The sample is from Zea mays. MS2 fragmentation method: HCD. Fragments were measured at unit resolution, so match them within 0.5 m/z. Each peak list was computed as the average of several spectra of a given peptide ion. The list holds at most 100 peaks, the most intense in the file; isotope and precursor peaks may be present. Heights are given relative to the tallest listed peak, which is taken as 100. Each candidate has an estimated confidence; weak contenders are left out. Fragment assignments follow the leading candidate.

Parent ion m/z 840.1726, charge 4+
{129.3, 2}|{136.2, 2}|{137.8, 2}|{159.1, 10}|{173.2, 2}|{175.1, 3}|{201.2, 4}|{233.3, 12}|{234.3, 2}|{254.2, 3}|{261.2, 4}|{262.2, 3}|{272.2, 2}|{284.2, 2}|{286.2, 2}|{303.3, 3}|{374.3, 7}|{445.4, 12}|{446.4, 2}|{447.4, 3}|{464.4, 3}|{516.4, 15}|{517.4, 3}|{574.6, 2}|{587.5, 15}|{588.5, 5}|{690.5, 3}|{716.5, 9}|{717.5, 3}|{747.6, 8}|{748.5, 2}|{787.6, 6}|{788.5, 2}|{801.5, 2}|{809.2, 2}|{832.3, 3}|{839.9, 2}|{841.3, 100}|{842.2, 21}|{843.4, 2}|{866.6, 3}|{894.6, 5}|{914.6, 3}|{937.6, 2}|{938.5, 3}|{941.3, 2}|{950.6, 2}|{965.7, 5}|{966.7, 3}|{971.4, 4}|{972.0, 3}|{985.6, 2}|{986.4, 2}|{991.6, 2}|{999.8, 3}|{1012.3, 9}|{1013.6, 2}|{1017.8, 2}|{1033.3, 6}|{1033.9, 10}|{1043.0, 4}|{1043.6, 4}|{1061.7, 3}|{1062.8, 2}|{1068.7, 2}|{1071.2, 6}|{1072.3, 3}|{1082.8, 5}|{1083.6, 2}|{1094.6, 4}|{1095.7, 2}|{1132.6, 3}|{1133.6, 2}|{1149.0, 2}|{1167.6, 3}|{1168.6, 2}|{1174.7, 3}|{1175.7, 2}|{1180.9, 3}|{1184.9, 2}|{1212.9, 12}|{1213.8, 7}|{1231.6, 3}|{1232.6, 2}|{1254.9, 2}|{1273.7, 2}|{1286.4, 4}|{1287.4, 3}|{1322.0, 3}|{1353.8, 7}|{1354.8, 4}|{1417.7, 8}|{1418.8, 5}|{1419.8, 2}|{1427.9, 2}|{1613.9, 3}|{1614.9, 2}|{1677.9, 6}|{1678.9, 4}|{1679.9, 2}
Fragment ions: 159.1 Imm-W, 175.1 y1, 233.3 a2, 261.2 b2, 286.2 y3-NH3, 303.3 y3, 374.3 y4, 445.4 y5, 446.4 y5 isotope, 447.4 b3, 516.4 y6, 517.4 y6 isotope, 587.5 y7, 588.5 y7 isotope, 716.5 y8, 717.5 y8 isotope, 787.6 y9, 788.5 y9 isotope, 938.5 y27+++, 991.6 y11, 999.8 y20++, 1061.7 b8, 1062.8 b8 isotope, 1174.7 b9, 1175.7 b9 isotope, 1212.9 b21++, 1273.7 b10, 1286.4 b22++, 1322.0 b23++, 1427.9 y15, 1677.9 b14, 1678.9 b14 isotope
Ranked matches:
1. FLWVM(+15.99)RPDIVSSDDPRPLPEGFAEAAAAAGR (95%)
PTMs: oxidation on M5
Chemical formula: C150H229N41O45S
Calculated mass: 3356.6612 Da
Matched intensity: 33%
Stretches of unproven order: F1-L2, M5-D8, S12-D14, P15-R16, P17-E20, A29-G30